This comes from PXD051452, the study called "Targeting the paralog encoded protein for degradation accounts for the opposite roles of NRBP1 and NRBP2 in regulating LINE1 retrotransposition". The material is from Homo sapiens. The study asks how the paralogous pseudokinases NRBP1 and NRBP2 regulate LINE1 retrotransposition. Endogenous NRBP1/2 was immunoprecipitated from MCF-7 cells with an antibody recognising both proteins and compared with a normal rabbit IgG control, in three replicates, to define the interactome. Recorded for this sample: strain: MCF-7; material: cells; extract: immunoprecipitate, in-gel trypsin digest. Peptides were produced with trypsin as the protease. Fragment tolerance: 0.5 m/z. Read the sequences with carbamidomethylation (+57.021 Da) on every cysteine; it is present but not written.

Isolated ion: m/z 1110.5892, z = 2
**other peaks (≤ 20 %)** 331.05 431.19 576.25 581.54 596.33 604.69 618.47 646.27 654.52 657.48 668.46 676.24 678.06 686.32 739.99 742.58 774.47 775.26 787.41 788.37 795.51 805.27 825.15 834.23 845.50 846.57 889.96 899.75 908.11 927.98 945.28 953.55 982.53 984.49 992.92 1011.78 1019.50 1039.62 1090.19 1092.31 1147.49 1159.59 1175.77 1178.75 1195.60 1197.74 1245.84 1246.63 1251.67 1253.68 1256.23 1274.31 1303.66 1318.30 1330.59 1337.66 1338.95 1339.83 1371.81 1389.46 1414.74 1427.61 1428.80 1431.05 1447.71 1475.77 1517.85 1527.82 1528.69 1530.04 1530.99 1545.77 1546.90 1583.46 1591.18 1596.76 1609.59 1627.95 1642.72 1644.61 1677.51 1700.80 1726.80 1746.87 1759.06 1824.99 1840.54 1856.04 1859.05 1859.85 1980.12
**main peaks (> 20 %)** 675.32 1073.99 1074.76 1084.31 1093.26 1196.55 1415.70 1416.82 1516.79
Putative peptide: AFE(me)LTQTPSSVEAAVGGTVTIK - 0.85; alternatively anything else - 0.15
Backbone bonds with an ion: 9 of 21
Interpreted peaks: 1074.76: y21++, 1415.70: y15, 675.32: y7, 1516.79: y16, 1416.82: y15 iso1, 774.47: y8, 845.50: y9, 1545.77: b15, 1528.69: b15-NH3, 788.37: b7-NH3, 1546.90: b15 iso1, 676.24: y7 iso1, 1517.85: y16 iso1, 805.27: b7, 1527.82: b15-H2O, 1859.05: y19, 787.41: b7-H2O, 846.57: y9 iso1, 1642.72: b17-NH3, 618.47: y6, 576.25: b5, 686.32: b6-H2O